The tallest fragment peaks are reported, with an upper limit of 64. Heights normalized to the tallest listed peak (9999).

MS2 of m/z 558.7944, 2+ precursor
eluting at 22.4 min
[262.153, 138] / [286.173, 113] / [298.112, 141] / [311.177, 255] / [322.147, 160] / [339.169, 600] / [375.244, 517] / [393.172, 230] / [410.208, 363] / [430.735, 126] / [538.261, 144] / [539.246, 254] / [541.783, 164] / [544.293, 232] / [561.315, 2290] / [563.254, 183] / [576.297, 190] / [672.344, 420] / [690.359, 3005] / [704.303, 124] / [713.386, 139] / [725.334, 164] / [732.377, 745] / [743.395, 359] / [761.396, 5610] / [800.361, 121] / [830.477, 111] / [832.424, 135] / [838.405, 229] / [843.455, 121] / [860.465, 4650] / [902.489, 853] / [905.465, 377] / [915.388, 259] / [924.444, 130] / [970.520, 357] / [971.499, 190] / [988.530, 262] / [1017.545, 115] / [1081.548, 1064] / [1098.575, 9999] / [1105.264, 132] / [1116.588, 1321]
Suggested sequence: QQVAEWLSR
Probability correct: 99%
Formula: C49H77N15O15 | Theoretical neutral mass: 1115.5724 Da | Precursor error: +1.7 ppm | Intensity explained: 56% | Bonds covered: 6 of 8 | Precursor neutral mass: 1115.574 Da
Fragment matches: 262.153 = y_2; 339.169 = b_3-NH3; 410.208 = b_4-NH3; 430.735 = y_7++; 538.261 = b_5-H2O; 539.246 = b_5-NH3; 544.293 = y_4-NH3; 561.315 = y_4; 672.344 = y_5-H2O; 690.359 = y_5; 725.334 = b_6-NH3; 743.395 = y_6-H2O; 761.396 = y_6; 838.405 = b_7-NH3; 860.465 = y_7; 970.520 = y_8-H2O; 971.499 = y_8-NH3; 988.530 = y_8; 1116.588 = precursor

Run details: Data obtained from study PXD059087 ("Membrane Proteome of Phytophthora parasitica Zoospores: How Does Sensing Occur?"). The biological material was derived from Phytophthora nicotianae. Recorded for this sample: material: zoospore flagella membrane fraction; time: zoospore stage; medium: V8 liquid medium, then 2% water agar for 7 days, zoospores released in water; extract: membrane-enriched (Mem-PER), SDS-PAGE gel band in-gel tryptic digest. Digestion: trypsin. Instrument | timsTOF Pro.